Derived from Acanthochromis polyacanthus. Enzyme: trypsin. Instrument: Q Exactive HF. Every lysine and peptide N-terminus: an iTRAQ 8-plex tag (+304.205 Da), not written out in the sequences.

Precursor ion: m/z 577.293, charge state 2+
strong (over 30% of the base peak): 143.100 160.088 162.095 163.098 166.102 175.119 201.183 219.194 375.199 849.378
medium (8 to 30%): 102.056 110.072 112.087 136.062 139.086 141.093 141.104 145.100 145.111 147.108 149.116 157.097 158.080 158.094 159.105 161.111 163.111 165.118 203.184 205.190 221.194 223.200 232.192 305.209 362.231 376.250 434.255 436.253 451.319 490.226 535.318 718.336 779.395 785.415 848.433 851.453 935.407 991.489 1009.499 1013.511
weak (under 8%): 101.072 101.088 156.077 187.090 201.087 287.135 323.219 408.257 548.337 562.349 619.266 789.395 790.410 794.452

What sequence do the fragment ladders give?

Neutral precursor mass: 1152.571 Da, from m/z 577.293 at charge 2+.

y ions, from the C-terminus, starting at water plus a proton (19.018):
y1 175.119: +156.101 = R
y3 375.199: +200.080 = a gap, perhaps A + E, or C + P
y4 490.226: +115.027 = D
y5 619.266: +129.040 = E
y6 718.336: +99.070 = V
Taking the last y ion from MH+ leaves 435.24 = M with the terminal +304.21

b ladder as read from the N-terminus, with a proton (1.007) as the base:
b1 436.253: +435.246 = M with the terminal +304.21
b2 535.318: +99.065 = V
b4 779.395: +244.077 = a gap, perhaps D + E, or M(+15.99) + P
Beyond the last b ion, up to the whole peptide (MH+, less water): 356.17 = residues not identified by this step

What the steps support is MVED(200.080 Da)R; they leave the rest open.

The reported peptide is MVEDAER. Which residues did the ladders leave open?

Gap 200.080 -> AE (200.080)
The whole peptide comes to 1152.575 Da, against 1152.571 measured.

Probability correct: 99%
Annotated peaks: y1 (175.119), y3 (375.199), y4 (490.226), y5 (619.266), y6 (718.336), b1 (436.253), b2 (535.318), b4 (779.395), y1-17 (158.094), y2-17 (287.135), a1 (408.257), imm(E) (102.056), imm(R-17) (112.087)